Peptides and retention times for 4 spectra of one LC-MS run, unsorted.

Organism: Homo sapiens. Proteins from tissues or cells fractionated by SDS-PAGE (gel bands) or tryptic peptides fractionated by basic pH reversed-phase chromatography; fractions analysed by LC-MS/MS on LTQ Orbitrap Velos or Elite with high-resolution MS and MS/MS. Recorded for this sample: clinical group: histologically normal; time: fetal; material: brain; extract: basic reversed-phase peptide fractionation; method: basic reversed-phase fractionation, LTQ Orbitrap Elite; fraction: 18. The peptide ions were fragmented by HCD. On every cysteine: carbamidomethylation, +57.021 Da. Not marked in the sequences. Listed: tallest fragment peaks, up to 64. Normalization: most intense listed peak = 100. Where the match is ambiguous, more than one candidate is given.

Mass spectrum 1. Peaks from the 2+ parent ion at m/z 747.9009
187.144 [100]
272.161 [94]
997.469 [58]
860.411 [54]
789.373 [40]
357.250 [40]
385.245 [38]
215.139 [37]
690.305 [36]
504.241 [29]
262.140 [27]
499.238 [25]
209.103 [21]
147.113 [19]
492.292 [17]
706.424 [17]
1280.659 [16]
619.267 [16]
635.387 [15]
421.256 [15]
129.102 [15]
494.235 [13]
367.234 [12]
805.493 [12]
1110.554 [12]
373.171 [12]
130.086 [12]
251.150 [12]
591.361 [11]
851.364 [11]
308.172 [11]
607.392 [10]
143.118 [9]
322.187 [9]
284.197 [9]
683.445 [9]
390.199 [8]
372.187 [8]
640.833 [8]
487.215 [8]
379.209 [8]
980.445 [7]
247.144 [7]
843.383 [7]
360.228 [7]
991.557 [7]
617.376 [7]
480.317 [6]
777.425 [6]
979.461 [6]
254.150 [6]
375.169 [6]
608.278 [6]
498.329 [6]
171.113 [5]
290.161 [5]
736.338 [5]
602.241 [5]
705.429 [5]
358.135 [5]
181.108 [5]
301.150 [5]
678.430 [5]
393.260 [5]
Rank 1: TIGLIHAVAN[Deamidated]NQDK (confidence 99%)
Marked peaks:
187.144 [100] <a2>
272.161 [94] <b3>
997.469 [58] <y9>
860.411 [54] <y8>
789.373 [40] <y7>
357.250 [40] <a4>
385.245 [38] <b4>
215.139 [37] <b2>
690.305 [36] <y6>
504.241 [29] <y4>
262.140 [27] <y2>
499.238 [25] <y9^2+>
209.103 [21] <HA internal>
147.113 [19] <y1>
492.292 [17] <?>
706.424 [17] <b7>
1280.659 [16] <y12>
619.267 [16] <y5>
635.387 [15] <b6>
421.256 [15] <GLIH internal>
129.102 [15] <y1-H2O>
494.235 [13] <?>
367.234 [12] <b4-H2O>
805.493 [12] <b8>
1110.554 [12] <y10>
373.171 [12] <y3-NH3>
130.086 [12] <y1-NH3>
251.150 [12] <IH internal>
591.361 [11] <?>
851.364 [11] <?>
308.172 [11] <HAV internal>
607.392 [10] <a6>
143.118 [9] <IG-CO internal>
322.187 [9] <IHA internal>
284.197 [9] <IGL internal>
683.445 [9] <?>
390.199 [8] <y3>
372.187 [8] <y3-H2O>
640.833 [8] <y12^2+>
487.215 [8] <y4-NH3>
379.209 [8] <HAVA internal>
980.445 [7] <y9-NH3>
247.144 [7] <?>
843.383 [7] <y8-NH3>
360.228 [7] <?>
991.557 [7] <b10>
617.376 [7] <b6-H2O>
480.317 [6] <b5-H2O>
777.425 [6] <?>
979.461 [6] <y9-H2O>
254.150 [6] <b3-H2O>
375.169 [6] <?>
608.278 [6] <?>
498.329 [6] <b5>
171.113 [5] <IG internal>
290.161 [5] <?>
736.338 [5] <?>
602.241 [5] <y5-NH3>
705.429 [5] <?>
358.135 [5] <N[Deamidated]NQ internal>
181.108 [5] <HA-CO internal>
301.150 [5] <?>
678.430 [5] <a7>
393.260 [5] <?>
tR = 53.5 min

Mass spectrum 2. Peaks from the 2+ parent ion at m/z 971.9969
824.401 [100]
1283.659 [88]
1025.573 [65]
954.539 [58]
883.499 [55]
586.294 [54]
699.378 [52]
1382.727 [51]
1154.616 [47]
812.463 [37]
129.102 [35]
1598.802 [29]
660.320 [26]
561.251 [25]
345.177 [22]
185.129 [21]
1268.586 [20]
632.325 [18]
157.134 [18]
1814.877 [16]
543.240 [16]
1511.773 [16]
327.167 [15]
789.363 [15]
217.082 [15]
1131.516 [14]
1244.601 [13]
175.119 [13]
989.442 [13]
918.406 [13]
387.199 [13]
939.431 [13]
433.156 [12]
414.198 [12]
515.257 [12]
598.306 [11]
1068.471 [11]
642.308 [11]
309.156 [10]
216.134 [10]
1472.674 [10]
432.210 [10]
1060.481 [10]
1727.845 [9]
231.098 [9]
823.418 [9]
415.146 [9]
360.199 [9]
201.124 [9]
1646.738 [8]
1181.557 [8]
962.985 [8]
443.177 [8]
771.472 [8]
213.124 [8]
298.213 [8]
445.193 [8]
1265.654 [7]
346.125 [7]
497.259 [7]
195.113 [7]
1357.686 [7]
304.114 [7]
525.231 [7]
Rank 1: KSESEVEEAAAIIAQRPD (confidence 99%)
Marked peaks:
824.401 [100] <?>
1283.659 [88] <y12>
1025.573 [65] <y10>
954.539 [58] <y9>
883.499 [55] <y8>
586.294 [54] <y5>
699.378 [52] <y6>
1382.727 [51] <y13>
1154.616 [47] <y11>
812.463 [37] <y7>
129.102 [35] <?>
1598.802 [29] <y15>
660.320 [26] <b6>
561.251 [25] <b5>
345.177 [22] <b3>
185.129 [21] <AI internal>
1268.586 [20] <?>
632.325 [18] <a6>
157.134 [18] <AI-CO internal>
1814.877 [16] <y17>
543.240 [16] <b5-H2O>
1511.773 [16] <y14>
327.167 [15] <b3-H2O>
789.363 [15] <b7>
217.082 [15] <SE internal>
1131.516 [14] <b11>
1244.601 [13] <b12>
175.119 [13] <?>
989.442 [13] <b9>
918.406 [13] <b8>
387.199 [13] <y3>
939.431 [13] <?>
433.156 [12] <SESE internal>
414.198 [12] <b4-H2O>
515.257 [12] <y4>
598.306 [11] <?>
1068.471 [11] <?>
642.308 [11] <b6-H2O>
309.156 [10] <?>
216.134 [10] <b2>
1472.674 [10] <?>
432.210 [10] <b4>
1060.481 [10] <b10>
1727.845 [9] <y16>
231.098 [9] <y2>
823.418 [9] <?>
415.146 [9] <?>
360.199 [9] <?>
201.124 [9] <?>
1646.738 [8] <?>
1181.557 [8] <?>
962.985 [8] <prec-H2O^2+>
443.177 [8] <?>
771.472 [8] <?>
213.124 [8] <?>
298.213 [8] <AII internal>
445.193 [8] <ESEV internal>
1265.654 [7] <y12-H2O>
346.125 [7] <ESE internal>
497.259 [7] <?>
195.113 [7] <?>
1357.686 [7] <b13>
304.114 [7] <SES internal>
525.231 [7] <?>
tR = 68.4 min

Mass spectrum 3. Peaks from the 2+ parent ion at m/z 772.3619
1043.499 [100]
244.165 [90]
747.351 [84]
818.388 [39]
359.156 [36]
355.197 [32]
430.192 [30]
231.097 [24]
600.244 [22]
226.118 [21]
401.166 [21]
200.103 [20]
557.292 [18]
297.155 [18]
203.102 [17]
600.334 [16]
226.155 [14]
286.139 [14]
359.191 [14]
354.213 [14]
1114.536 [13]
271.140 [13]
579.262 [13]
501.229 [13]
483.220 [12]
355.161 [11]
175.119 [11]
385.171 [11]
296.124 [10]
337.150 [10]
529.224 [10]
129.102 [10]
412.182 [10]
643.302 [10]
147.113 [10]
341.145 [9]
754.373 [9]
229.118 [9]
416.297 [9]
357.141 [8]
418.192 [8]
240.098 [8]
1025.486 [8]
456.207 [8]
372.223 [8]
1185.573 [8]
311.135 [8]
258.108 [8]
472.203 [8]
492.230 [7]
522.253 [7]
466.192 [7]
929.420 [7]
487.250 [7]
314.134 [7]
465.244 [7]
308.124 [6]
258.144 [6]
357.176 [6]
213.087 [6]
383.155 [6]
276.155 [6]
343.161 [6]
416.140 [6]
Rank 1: TEQAAPQAPASSEEK (confidence 90%)
Marked peaks:
1043.499 [100] <y10>
244.165 [90] <?>
747.351 [84] <y7>
818.388 [39] <y8>
359.156 [36] <b3>
355.197 [32] <?>
430.192 [30] <b4>
231.097 [24] <b2>
600.244 [22] <?>
226.118 [21] <PQ internal>
401.166 [21] <?>
200.103 [20] <QA internal>
557.292 [18] <?>
297.155 [18] <APQ internal>
203.102 [17] <a2>
600.334 [16] <?>
226.155 [14] <?>
286.139 [14] <?>
359.191 [14] <?>
354.213 [14] <?>
1114.536 [13] <y11>
271.140 [13] <QAA internal>
579.262 [13] <y5>
501.229 [13] <b5>
483.220 [12] <b5-H2O>
355.161 [11] <?>
175.119 [11] <?>
385.171 [11] <?>
296.124 [10] <?>
337.150 [10] <?>
529.224 [10] <?>
129.102 [10] <y1-H2O>
412.182 [10] <b4-H2O>
643.302 [10] <?>
147.113 [10] <y1>
341.145 [9] <b3-H2O>
754.373 [9] <?>
229.118 [9] <?>
416.297 [9] <?>
357.141 [8] <?>
418.192 [8] <?>
240.098 [8] <EQ-H2O internal>
1025.486 [8] <y10-H2O>
456.207 [8] <?>
372.223 [8] <?>
1185.573 [8] <y12>
311.135 [8] <?>
258.108 [8] <EQ internal>
472.203 [8] <PASSE internal>
492.230 [7] <y4>
522.253 [7] <y10^2+>
466.192 [7] <?>
929.420 [7] <y9-NH3>
487.250 [7] <?>
314.134 [7] <?>
465.244 [7] <PQAPA internal>
308.124 [6] <?>
258.144 [6] <y2-H2O>
357.176 [6] <?>
213.087 [6] <b2-H2O>
383.155 [6] <?>
276.155 [6] <y2>
343.161 [6] <PASS internal>
416.140 [6] <?>
tR = 25.6 min

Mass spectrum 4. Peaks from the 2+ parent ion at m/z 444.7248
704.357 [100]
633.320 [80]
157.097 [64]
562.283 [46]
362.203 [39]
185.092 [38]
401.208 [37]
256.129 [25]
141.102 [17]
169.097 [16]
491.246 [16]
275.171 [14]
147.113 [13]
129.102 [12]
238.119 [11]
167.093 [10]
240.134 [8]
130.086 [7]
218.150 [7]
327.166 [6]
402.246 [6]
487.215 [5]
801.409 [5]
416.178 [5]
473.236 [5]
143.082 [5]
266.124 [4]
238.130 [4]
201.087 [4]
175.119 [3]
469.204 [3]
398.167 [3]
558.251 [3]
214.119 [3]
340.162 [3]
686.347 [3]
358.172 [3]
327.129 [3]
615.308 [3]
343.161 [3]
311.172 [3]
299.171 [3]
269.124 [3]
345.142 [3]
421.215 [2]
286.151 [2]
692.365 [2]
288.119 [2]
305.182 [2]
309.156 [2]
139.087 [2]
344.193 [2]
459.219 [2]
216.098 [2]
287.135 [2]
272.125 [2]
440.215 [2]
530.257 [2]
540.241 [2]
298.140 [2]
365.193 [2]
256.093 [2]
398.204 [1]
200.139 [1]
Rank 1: SPAAAESGAK (confidence 99%)
Marked peaks:
704.357 [100] <y8>
633.320 [80] <y7>
157.097 [64] <a2>
562.283 [46] <y6>
362.203 [39] <y4>
185.092 [38] <b2>
401.208 [37] <y9^2+>
256.129 [25] <b3>
141.102 [17] <PA-CO internal>
169.097 [16] <PA internal>
491.246 [16] <y5>
275.171 [14] <y3>
147.113 [13] <y1>
129.102 [12] <y1-H2O>
238.119 [11] <b3-H2O>
167.093 [10] <?>
240.134 [8] <PAA internal>
130.086 [7] <y1-NH3>
218.150 [7] <y2>
327.166 [6] <b4>
402.246 [6] <?>
487.215 [5] <?>
801.409 [5] <y9>
416.178 [5] <?>
473.236 [5] <y5-H2O>
143.082 [5] <AA internal>
266.124 [4] <?>
238.130 [4] <?>
201.087 [4] <AE internal>
175.119 [3] <?>
469.204 [3] <?>
398.167 [3] <?>
558.251 [3] <?>
214.119 [3] <AAA internal>
340.162 [3] <?>
686.347 [3] <y8-H2O>
358.172 [3] <?>
327.129 [3] <?>
615.308 [3] <y7-H2O>
343.161 [3] <AAAE internal>
311.172 [3] <PAAA internal>
299.171 [3] <a4>
269.124 [3] <?>
345.142 [3] <AESG internal>
421.215 [2] <?>
286.151 [2] <?>
692.365 [2] <?>
288.119 [2] <AES internal>
305.182 [2] <?>
309.156 [2] <b4-H2O>
139.087 [2] <?>
344.193 [2] <y4-H2O>
459.219 [2] <?>
216.098 [2] <SGA internal>
287.135 [2] <?>
272.125 [2] <AAE internal>
440.215 [2] <PAAAE internal>
530.257 [2] <?>
540.241 [2] <?>
298.140 [2] <?>
365.193 [2] <?>
256.093 [2] <?>
398.204 [1] <b5>
200.139 [1] <y2-H2O>
tR = 18.8 min